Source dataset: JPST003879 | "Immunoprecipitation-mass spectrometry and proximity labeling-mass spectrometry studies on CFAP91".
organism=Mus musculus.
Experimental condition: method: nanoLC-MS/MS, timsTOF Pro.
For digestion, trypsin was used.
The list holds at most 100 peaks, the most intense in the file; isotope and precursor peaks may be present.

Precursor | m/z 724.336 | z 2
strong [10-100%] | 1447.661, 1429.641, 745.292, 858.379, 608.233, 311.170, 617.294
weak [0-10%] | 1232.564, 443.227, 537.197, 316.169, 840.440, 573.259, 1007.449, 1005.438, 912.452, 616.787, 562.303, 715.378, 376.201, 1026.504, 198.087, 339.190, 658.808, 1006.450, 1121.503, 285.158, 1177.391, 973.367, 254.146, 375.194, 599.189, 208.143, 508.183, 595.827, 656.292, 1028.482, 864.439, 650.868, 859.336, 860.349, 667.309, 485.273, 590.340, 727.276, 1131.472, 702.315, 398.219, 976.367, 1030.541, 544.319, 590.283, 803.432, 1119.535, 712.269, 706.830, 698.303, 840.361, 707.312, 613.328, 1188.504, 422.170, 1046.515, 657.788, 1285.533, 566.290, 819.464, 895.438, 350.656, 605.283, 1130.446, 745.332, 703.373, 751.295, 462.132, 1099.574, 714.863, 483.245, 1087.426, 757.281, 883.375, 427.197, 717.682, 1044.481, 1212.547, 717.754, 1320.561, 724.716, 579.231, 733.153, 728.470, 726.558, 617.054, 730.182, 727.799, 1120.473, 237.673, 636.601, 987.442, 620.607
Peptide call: (cam)-GTINFLHADC(cam)DK
Certainty: 0.80
Measured neutral mass: 1446.657 Da
Marked peaks:
y3 422.170
y4 537.197
y5 608.233
y6 745.292
y7 858.379
y8 1005.438
y10 1232.564
y10++ 616.787
y11++ 667.309
b4 443.227
b5 590.283
b6 703.373
b7 840.440
b9 1026.504
y6-H2O 727.276
y7-H2O 840.361
y8-H2O 987.442
y11-NH3++ 658.808
b2-H2O 198.087
b3-H2O 311.170
b5-NH3 573.259
prec 1447.661
internal-FLH 398.219
internal-ADC(cam)D 462.132
y8 isotope 1006.450